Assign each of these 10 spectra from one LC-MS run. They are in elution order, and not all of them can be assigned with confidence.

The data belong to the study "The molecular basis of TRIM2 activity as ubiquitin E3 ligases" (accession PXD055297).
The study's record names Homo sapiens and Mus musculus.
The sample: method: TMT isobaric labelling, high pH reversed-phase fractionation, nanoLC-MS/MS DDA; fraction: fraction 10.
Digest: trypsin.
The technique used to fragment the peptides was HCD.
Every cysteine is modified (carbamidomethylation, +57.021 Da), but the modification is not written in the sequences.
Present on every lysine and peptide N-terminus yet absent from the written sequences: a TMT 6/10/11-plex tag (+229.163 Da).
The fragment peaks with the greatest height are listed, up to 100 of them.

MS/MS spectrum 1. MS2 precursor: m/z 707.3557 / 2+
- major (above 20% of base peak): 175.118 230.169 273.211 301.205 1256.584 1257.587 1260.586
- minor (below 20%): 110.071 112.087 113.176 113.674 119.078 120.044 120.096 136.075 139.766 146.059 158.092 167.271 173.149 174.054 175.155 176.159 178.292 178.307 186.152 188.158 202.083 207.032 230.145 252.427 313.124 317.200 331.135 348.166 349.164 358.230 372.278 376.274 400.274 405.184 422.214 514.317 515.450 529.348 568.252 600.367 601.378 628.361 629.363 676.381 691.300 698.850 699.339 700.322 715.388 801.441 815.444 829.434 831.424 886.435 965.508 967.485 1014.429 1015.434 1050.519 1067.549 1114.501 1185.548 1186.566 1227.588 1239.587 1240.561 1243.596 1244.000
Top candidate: AVNNSNYGW(kyn)R (confidence 0.90)
Matched peaks: immonium R-NH3 (112.087) | immonium Y (136.075) | y1-NH3 (158.092) | y1 (175.118) | cleaved tag (230.169) | a1 (273.211) | b1 (301.205) | y2-NH3 (348.166) | a2 (372.278) | b2 (400.274) | y3-NH3 (405.184) | y3 (422.214) | b3 (514.317) | y4-NH3 (568.252) | a4 (600.367) | b4 (628.361) | b5 (715.388) | a6 (801.441) | b6 (829.434) | y8 (1014.429) | b9 (1239.587)

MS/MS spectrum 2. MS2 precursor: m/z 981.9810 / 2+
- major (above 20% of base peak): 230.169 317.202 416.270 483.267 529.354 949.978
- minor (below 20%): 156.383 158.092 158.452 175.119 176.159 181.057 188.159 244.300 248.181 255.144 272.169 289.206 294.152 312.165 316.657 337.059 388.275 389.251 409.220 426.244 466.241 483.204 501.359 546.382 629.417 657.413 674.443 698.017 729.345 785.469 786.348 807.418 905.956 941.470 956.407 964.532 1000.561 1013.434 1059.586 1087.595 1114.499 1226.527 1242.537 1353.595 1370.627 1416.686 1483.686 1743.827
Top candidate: SVLQQTGGSM(ox)MDGPGPR (confidence 0.90); else SVLQQTGGSMM(ox)DGPGPR (confidence 0.10)
The fragments leave the site open.
Matched peaks (best match): y1-NH3 (158.092) | y1 (175.119) | cleaved tag (230.169) | y2-NH3 (255.144) | y2 (272.169) | a1 (289.206) | y3-NH3 (312.165) | b1 (317.202) | a2 (388.275) | y4-NH3 (409.220) | b2 (416.270) | y4 (426.244) | y5-NH3 (466.241) | y5 (483.267) | a3 (501.359) | b3 (529.354) | a4 (629.417) | b4 (657.413) | b5 (785.469) | p-CH4SO^2 (949.978) | b8 (1000.561) | b9 (1087.595) | y12-CH4SO (1114.499) | y15-CH4SO (1483.686)

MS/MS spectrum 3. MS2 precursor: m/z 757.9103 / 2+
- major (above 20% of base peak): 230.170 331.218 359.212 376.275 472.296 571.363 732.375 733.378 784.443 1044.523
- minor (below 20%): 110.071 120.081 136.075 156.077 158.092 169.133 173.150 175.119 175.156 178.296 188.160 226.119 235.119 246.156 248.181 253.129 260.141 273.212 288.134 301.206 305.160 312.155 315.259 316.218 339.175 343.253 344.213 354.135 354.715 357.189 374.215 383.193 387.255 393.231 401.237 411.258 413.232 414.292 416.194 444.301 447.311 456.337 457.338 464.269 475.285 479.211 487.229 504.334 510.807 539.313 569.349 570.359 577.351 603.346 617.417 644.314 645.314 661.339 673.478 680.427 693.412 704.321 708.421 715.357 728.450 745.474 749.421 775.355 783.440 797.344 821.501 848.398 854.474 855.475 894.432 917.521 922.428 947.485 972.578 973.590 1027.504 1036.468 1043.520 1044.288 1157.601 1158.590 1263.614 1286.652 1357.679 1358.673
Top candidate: EIPVDAPW(kyn)QAR (confidence 0.90)
Matched peaks: y1-NH3 (158.092) | y1 (175.119) | cleaved tag (230.170) | y2 (246.156) | internal PVD (312.155) | a1 (331.218) | y3-NH3 (357.189) | b1 (359.212) | y3 (374.215) | internal PVDA (383.193) | internal PW(kyn)Q (416.194) | a2 (444.301) | b2 (472.296) | internal APW(kyn)Q (487.229) | b3 (569.349) | y5-NH3 (644.314) | y5 (661.339) | y6-NH3 (715.357) | y6 (732.375) | b5 (783.440) | b6 (854.474) | y9 (1043.520)

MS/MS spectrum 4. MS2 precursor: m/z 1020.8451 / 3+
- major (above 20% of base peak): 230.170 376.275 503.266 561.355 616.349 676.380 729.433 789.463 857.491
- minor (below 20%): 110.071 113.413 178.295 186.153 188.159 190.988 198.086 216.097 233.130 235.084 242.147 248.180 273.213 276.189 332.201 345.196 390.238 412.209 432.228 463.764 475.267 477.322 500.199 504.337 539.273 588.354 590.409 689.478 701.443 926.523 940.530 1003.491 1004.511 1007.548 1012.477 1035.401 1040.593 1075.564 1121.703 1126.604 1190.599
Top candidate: DSALIQM(ox)ADGNQSQLAMNHLN(deam)GQK at M+1 (confidence 0.90)
Matched peaks: immonium H (110.071) | internal QS-H2O (198.086) | internal QS (216.097) | cleaved tag (230.170) | internal IQ (242.147) | b1 (345.196) | y1 (376.275) | b2 (432.228) | y6^2 (463.764) | a3 (475.267) | b3 (503.266) | y2 (504.337) | y3 (561.355) | a4 (588.354) | b4 (616.349) | y4 (676.380) | a5 (701.443) | b5 (729.433) | y5 (789.463) | b6 (857.491) | y6 (926.523) | b7-CH4SO (940.530) | b8 (1075.564) | b9 (1190.599)

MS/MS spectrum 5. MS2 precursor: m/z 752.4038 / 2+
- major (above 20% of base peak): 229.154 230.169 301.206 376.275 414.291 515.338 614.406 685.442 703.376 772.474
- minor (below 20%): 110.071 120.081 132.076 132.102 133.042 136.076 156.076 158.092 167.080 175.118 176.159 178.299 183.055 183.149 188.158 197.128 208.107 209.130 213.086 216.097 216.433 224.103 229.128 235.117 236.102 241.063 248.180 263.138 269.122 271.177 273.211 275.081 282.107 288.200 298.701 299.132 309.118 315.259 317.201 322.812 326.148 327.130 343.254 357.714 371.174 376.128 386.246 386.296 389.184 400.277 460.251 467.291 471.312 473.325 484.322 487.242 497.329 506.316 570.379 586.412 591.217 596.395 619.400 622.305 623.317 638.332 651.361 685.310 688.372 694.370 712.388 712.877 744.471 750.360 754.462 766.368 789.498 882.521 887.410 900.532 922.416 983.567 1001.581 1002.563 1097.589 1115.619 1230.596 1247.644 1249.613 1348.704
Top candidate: AITVASQTNCPL (confidence 0.99)
Matched peaks: y1 (132.102) | immonium C(cam) (133.042) | internal SQ (216.097) | y2 (229.154) | cleaved tag (230.169) | a1 (273.211) | internal NC (275.081) | b1 (301.206) | y3-H2O (371.174) | internal TNC (376.128) | a2 (386.296) | y3 (389.184) | b2 (414.291) | b3-H2O (497.329) | b3 (515.338) | a4 (586.412) | b4-H2O (596.395) | b4 (614.406) | b5 (685.442) | b6-H2O (754.462) | b6 (772.474) | b7-H2O (882.521) | b7 (900.532) | b8-H2O (983.567) | b8 (1001.581) | b9 (1115.619)

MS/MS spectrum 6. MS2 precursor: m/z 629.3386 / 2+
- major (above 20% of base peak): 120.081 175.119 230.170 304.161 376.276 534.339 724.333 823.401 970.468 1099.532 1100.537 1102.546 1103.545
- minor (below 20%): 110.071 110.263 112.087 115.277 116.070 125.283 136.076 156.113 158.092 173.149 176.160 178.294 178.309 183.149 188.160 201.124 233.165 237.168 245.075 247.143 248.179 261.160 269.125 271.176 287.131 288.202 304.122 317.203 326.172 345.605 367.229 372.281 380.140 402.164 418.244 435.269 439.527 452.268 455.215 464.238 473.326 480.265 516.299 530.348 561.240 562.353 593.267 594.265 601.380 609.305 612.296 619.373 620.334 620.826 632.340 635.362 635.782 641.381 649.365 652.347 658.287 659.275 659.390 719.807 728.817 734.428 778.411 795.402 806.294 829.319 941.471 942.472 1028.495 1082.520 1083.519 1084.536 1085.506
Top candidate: SYEDVFIR (confidence 0.99)
Matched peaks: immonium R-NH3 (112.087) | immonium F (120.081) | immonium Y (136.076) | y1-NH3 (158.092) | y1 (175.119) | cleaved tag (230.170) | internal FI-CO (233.165) | internal ED (245.075) | internal VF (247.143) | internal FI (261.160) | y2-NH3 (271.176) | y2 (288.202) | b1 (317.203) | y3-NH3 (418.244) | y3 (435.269) | a2 (452.268) | b2 (480.265) | y4 (534.339) | b3 (609.305) | p-H2O^2 (620.334) | p-NH3^2 (620.826) | y5-NH3 (632.340) | y5 (649.365) | b4 (724.333) | y6 (778.411) | a5 (795.402) | b5 (823.401) | y7 (941.471) | a6 (942.472) | b6 (970.468)

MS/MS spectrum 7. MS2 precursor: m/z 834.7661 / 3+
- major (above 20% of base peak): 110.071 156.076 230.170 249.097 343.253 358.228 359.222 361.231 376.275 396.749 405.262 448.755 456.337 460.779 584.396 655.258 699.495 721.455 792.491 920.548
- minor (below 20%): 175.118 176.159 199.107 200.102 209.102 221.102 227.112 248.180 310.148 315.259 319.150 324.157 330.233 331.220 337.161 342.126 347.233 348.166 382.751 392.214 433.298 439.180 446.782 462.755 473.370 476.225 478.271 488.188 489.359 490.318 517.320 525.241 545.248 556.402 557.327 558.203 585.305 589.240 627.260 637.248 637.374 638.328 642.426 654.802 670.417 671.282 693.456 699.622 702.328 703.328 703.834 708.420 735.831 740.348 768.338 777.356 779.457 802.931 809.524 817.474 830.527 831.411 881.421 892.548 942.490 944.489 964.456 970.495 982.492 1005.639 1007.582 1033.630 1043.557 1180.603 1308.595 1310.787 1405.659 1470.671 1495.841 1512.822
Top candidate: LIQHAQIPPEDSEIITNM(ox)AH (confidence 0.99)
Matched peaks: immonium H (110.071) | y1 (156.076) | internal AQ (200.102) | y2-H2O (209.102) | y2 (227.112) | cleaved tag (230.170) | y3-CH4SO (310.148) | a1 (315.259) | internal PPE (324.157) | internal QHA (337.161) | internal PED (342.126) | b1 (343.253) | b4^2 (361.231) | b5^2 (396.749) | internal PPED (439.180) | b2 (456.337) | b6^2 (460.779) | y4 (488.188) | b7^2 (517.320) | y5-CH4SO (525.241) | a3 (556.402) | internal PEDSE (558.203) | b3 (584.396) | y5 (589.240) | y6-CH4SO (638.328) | internal PPEDSE (655.258) | internal PEDSEI (671.282) | a4 (693.456) | y6 (702.328) | b4 (721.455) | b5 (792.491) | b6 (920.548) | a7 (1005.639) | b7 (1033.630) | y12-CH4SO (1308.595) | y13-CH4SO (1405.659)

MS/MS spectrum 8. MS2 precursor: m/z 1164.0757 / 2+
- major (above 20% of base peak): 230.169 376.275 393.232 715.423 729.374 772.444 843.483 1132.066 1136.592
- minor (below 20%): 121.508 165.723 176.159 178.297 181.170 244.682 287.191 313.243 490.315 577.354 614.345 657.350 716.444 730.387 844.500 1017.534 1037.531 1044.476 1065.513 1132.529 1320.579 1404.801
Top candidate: GMM(ox)IDEADEFVAGPQNK at M+1 (confidence 0.50); else GM(ox)MIDEADEFVAGPQNK at M+1 (confidence 0.40)
The fragments leave the site open.
Matched peaks (best match): cleaved tag (230.169) | b1 (287.191) | y1 (376.275) | y2 (490.315) | b4-CH4SO (614.345) | y4 (715.423) | b5-CH4SO (729.374) | y5 (772.444) | y6 (843.483) | b8-CH4SO (1044.476)

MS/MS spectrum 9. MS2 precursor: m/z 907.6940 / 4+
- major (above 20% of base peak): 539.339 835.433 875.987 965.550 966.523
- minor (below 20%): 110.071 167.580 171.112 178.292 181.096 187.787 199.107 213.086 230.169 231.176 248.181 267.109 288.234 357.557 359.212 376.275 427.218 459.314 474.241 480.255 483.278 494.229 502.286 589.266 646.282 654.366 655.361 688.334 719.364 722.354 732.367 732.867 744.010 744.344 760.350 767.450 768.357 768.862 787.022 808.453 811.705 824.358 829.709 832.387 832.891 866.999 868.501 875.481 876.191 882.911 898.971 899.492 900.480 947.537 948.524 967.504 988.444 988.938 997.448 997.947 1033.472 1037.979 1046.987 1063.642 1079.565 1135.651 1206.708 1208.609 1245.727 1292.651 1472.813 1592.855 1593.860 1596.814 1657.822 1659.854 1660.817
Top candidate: EFTDLMIEM(ox)EDQTN(deam)DVHEAGIPVLDYK (confidence 0.45); else EFTDLMIEM(ox)EDQTNDVHEAGIPVLDYK at M+1 (confidence 0.35)
The extra dalton could be deamidation or an isotope peak.
Matched peaks (best match): immonium H (110.071) | cleaved tag (230.169) | cleaved tag M+1 (231.176) | b1 (359.212) | y1 (376.275) | y2 (539.339) | y3 (654.366) | b4 (722.354) | y4 (767.450) | b5 (835.433) | y14^2 (900.480) | b7 (1079.565) | b8 (1208.609)

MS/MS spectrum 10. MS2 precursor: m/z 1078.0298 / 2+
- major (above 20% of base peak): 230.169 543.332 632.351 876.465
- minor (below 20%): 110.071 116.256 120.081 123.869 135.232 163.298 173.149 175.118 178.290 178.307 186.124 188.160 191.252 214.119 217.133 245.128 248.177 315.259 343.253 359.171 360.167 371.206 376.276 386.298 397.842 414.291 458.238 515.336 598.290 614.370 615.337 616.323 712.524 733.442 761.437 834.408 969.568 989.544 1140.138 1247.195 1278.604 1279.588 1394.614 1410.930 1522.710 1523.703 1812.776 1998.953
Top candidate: LAEAFDITDDSDPFNVR at M+1 (confidence 0.99)
Matched peaks: immonium F (120.081) | y1 (175.118) | internal NV-CO (186.124) | internal NV (214.119) | internal PF-CO (217.133) | cleaved tag (230.169) | internal PF (245.128) | a1 (315.259) | b1 (343.253) | internal PFN (359.171) | y3-NH3 (371.206) | a2 (386.298) | b2 (414.291) | internal PFNV (458.238) | a3 (515.336) | b3 (543.332) | b4 (614.370) | y5 (632.351) | a5 (733.442) | b5 (761.437) | y7 (834.408) | b6 (876.465) | b7 (989.544) | y11 (1278.604) | b12 (1522.710) | b12 M+1 (1523.703)